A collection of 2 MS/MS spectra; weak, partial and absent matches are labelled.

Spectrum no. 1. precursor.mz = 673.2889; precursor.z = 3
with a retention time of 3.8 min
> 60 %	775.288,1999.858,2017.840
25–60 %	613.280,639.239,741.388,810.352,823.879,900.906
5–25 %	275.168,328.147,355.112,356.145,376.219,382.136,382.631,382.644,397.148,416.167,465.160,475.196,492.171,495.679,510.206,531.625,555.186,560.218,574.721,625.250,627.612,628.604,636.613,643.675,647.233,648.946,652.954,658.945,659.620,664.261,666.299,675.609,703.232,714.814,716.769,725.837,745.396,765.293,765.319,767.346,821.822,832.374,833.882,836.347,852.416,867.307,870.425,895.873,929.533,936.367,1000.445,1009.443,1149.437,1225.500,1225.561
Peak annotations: y3 275.168, y4 376.219, y7 741.388, y8 870.425, y11 1225.561, y11(2+) 613.280, y15(2+) 832.374, y16(2+) 900.906, b2 355.112, b4 555.186, b6(2+) 397.148, b8(2+) 510.206, b9(2+) 574.721, b10(2+) 639.239, b13(2+) 821.822, b16(2+) 936.367, y8-H2O 852.416, y15-NH3(2+) 823.879, b6-H2O 775.288, precursor 2017.840, int. TPE 328.147, int. PEE 356.145
Candidates, best first:
- [+57.0215]-C[+57.0215]HAEHTPEEEIDHTGAK - 65%
- C[+57.0215]H[+57.0215]AEHTPEEEIDHTGAK - 25%
Same sequence; the site is what is uncertain.
Precursor neutral mass: 2016.845 Da

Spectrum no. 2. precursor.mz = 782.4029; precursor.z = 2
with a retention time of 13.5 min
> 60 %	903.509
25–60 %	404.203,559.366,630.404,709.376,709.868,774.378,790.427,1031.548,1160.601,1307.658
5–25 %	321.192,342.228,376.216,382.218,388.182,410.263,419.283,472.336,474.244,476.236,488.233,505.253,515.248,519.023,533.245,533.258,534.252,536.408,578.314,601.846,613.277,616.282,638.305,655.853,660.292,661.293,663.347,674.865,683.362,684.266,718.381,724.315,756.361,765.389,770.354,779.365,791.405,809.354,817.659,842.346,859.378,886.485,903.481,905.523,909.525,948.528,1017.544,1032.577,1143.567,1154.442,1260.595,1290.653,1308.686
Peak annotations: y5 559.366, y6 630.404, y7 790.427, y8 903.509, y9 1031.548, y10 1160.601, y11 1307.658, y12(2+) 718.381, b4 533.245, b5 661.293, b6 774.378, y8-NH3 886.485, y10-NH3 1143.567, y11-NH3 1290.653, y12-H2O(2+) 709.376, y12-NH3(2+) 709.868, b6-H2O 756.361
Candidates, best first:
- [+57.0215]-AQFEQLC[+57.0215]ASLLAR - 85%
- anything else - 15%
Elemental formula: C67H110N20O21S
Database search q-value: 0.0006
Precursor neutral mass: 1562.791 Da

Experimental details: In terms of species, the sample is from Mus musculus. The study asks which proteins interact with or lie close to the radial spoke 3 protein CFAP91 in mouse testis and sperm. Testis lysates from wild-type mice and from Cfap91 knockout mice rescued with a CFAP91-BioID2-3xFLAG transgene were immunoprecipitated with anti-FLAG. Sperm from the same genotypes were biotin-labelled and streptavidin pull-downs were analysed by LC-MS/MS. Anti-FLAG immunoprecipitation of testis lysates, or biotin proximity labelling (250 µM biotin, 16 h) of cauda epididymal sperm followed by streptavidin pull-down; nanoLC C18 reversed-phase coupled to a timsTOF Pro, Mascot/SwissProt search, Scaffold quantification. The protein sample was treated with trypsin for digestion.